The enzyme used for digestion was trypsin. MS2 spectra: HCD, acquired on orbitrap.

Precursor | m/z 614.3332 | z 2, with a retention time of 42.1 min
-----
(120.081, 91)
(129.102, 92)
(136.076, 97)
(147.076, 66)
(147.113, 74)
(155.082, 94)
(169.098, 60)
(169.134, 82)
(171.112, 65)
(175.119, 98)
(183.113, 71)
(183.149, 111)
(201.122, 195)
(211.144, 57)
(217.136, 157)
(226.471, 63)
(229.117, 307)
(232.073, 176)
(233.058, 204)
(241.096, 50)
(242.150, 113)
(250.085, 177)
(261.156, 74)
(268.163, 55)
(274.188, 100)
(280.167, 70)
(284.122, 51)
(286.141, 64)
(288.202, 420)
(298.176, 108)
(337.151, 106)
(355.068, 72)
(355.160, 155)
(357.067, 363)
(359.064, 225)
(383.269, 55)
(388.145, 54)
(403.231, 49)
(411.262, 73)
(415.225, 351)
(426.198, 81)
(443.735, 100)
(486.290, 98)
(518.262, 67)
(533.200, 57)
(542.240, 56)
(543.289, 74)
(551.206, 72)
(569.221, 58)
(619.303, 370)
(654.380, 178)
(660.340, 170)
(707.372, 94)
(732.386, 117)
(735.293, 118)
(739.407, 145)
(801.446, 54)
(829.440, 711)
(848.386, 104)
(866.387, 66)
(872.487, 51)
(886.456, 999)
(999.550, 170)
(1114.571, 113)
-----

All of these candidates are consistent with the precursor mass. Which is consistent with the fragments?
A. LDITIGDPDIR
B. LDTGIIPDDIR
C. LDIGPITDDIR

Best fit: C

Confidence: near certain, 99%
Fragment annotation: 175.119 [y_1], 288.202 [y_2], 403.231 [y_3], 518.262 [y_4], 619.303 [y_5], 732.386 [y_6], 829.440 [y_7], 415.225 [y_7++], 886.456 [y_8], 443.735 [y_8++], 999.550 [y_9], 1114.571 [y_10], 229.117 [b_2], 201.122 [a_2], 155.082 [int. GP], 171.112 [int. IG], 183.149 [int. PI-CO], 211.144 [int. PI], 268.163 [int. IGP], 286.141 [int. DIG]